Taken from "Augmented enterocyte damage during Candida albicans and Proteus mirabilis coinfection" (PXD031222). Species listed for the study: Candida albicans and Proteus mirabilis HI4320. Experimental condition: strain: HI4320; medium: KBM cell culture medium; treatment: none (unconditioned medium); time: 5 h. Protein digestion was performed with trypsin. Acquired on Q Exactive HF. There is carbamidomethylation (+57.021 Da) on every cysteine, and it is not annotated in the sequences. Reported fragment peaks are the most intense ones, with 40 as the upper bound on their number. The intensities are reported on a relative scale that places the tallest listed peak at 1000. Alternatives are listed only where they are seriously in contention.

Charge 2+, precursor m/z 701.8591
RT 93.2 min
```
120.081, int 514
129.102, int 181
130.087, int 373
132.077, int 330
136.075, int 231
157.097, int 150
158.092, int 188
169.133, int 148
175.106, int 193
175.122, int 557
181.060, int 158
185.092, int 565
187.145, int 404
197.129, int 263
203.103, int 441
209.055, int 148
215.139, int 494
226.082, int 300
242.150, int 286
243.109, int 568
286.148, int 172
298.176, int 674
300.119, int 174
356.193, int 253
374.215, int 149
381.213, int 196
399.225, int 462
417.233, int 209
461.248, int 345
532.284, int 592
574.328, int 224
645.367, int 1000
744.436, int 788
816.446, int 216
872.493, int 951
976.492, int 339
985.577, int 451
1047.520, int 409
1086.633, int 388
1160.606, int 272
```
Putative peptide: NQLACEITNALR (99%)
Mods: only the fixed ones
Chemical formula: C57H99N19O20S
Monoisotopic mass: 1401.7034 Da
Precursor error: +0.1 ppm
Explained intensity: 23%
Source protein: Bifunctional ligase/repressor BirA (birA, B4F1H8)
Protein positions: 236-247
Protein's organism: Proteus mirabilis
Neutral mass: 1401.704 Da
Order taken from the database: N1-Q2, E6-I7, T8-L11
Annotation:
158.092 → y1-NH3
175.122 → y1
226.082 → b2-NH3
243.109 → b2
356.193 → b3
574.328 → y5
816.446 → y7
976.492 → y8
1047.520 → y9
1160.606 → y10
Likely interfering peptide: TTLTLQVIASAQR (2+), giving b2 203.103, y3 374.215, b4 417.233, y4 461.248, y5 532.284, y6 645.367, y7 744.436, y8 872.493, y9 985.577